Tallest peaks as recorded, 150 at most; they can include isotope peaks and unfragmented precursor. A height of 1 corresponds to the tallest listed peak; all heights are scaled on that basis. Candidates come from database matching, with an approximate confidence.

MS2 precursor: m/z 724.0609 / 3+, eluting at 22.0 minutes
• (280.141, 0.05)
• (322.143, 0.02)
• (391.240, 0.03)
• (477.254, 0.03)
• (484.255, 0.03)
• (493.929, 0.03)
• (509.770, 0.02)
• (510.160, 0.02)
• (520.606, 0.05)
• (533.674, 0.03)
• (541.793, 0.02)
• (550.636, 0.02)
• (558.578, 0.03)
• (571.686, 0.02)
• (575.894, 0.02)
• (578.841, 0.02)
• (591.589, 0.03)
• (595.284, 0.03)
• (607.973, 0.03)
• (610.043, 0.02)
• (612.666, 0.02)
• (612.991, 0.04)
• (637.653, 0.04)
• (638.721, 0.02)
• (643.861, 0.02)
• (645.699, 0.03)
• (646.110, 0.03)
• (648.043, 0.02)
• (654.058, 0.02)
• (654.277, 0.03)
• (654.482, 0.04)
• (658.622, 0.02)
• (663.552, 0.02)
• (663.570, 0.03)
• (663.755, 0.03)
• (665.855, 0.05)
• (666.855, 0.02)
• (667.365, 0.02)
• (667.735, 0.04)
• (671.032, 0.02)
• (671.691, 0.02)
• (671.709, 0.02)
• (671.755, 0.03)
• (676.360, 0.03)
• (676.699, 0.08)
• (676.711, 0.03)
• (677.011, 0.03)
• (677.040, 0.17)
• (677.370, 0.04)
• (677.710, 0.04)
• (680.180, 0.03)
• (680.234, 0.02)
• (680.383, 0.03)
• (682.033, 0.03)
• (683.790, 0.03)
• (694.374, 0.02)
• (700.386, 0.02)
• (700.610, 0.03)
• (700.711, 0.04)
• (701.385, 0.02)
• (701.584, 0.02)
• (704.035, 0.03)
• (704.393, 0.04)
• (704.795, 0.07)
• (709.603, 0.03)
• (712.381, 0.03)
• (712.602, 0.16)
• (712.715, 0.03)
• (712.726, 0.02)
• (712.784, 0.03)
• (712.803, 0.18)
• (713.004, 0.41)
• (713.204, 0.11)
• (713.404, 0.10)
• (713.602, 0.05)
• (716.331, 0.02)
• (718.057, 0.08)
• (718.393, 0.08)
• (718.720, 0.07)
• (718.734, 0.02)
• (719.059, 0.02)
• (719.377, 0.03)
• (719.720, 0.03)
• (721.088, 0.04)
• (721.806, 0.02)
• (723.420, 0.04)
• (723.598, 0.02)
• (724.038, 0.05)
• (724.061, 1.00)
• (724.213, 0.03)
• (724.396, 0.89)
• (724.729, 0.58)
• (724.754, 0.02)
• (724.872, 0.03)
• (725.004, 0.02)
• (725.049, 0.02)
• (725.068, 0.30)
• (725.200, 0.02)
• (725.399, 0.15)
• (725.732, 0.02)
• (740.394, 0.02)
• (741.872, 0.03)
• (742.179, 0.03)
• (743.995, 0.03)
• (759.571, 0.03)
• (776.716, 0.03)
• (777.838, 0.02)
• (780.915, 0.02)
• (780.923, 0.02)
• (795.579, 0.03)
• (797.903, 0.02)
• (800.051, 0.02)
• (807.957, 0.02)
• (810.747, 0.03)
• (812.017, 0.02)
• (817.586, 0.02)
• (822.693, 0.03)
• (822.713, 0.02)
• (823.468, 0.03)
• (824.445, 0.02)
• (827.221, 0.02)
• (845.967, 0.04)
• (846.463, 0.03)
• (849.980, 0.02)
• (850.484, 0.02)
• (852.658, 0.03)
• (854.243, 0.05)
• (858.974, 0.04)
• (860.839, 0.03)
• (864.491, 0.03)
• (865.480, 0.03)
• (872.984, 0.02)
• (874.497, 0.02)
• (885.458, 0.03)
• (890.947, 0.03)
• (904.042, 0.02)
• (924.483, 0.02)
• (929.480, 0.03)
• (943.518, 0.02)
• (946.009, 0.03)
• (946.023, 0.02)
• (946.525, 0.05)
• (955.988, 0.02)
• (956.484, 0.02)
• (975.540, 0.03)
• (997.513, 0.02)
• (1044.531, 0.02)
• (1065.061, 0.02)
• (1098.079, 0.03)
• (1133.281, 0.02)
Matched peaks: prec³⁺ 724.061; prec³⁺ 13C 724.396; prec³⁺ 13C2 724.729; y19³⁺ 13C 677.040; y19³⁺ 676.699; prec-H2O³⁺ 718.057; prec-H2O³⁺ 13C 718.393; b3 280.141; y19³⁺ 13C2 677.370; y16²⁺ 845.967; y19³⁺ 13C3 677.710; b6 595.284; y16²⁺ 13C 846.463; y3 391.240; b19²⁺ 13C 956.484; y12-H2O²⁺ 643.861; y18²⁺ 946.023; y20³⁺ 700.386; b19²⁺ 955.988
Sequence: AAHSIDTLGSASARKEIAMIK, probable
Error: +1.5 ppm
Share of listed intensity explained: 40%
Source protein: Acyl-CoA dehydrogenase family member 11 (Acad11, Q80XL6)
Protein positions: 690-710
Order taken from the database: S4-I5, T7-A18, I20-K21

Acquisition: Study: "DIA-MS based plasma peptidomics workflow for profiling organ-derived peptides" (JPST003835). Taxon: Mus musculus. Endogenous peptide extraction from mouse plasma (6 µL equivalent) and organs (400 µg equivalent); timsTOF HT LC-MS with DDA and DIA acquisition; some liver DDA runs compare precursor charge ranges 1-5 and 2-5. Sample conditions: material: liver; extract: endogenous peptide extract. Prep note: protease digestion skipped. Measurements were performed with timsTOF HT as the instrument.